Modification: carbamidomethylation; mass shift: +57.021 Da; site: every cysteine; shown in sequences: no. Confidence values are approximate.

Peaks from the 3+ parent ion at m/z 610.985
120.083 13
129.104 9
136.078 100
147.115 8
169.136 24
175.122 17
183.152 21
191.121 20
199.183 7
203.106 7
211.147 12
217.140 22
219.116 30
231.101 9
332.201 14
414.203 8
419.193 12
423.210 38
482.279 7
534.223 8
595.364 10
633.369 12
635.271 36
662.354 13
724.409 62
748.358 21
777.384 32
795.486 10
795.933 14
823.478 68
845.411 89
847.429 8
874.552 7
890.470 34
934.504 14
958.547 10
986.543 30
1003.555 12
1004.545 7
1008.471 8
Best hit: RPDLLEVYPLTDEDR (prob. 0.90)
Mods: none | Calculated mass: 1829.9159 Da | Cleavages seen: 10 of 14 | Source protein: tRNA (guanine-N(1)-)-methyltransferase (trmD, A0A1D2LVN2) | Residues: 219-233 | Taxon: Brochothrix thermosphacta
Peak labels: 136.08 = immonium Y | 175.12 = y1 | 183.15 = int. PL-28 | 211.15 = int. PL | 414.20 = y7-18(2+) | 419.19 = y3 | 423.21 = y7(2+) | 482.28 = b4 | 534.22 = y4 | 595.36 = b5 | 635.27 = y5 | 724.41 = b6 | 748.36 = y6 | 795.49 = a7 | 823.48 = b7 | 845.41 = y7 | 958.55 = a8 | 986.54 = b8 | 1008.47 = y8

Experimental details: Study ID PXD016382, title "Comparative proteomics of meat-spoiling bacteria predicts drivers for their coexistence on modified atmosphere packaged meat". Experimental condition: material: bacterial cells; medium: meat simulation medium; time: exponential growth phase. Protease for the digest: trypsin. The spectra come from Q Exactive HF-X, and fragmentation was by HCD.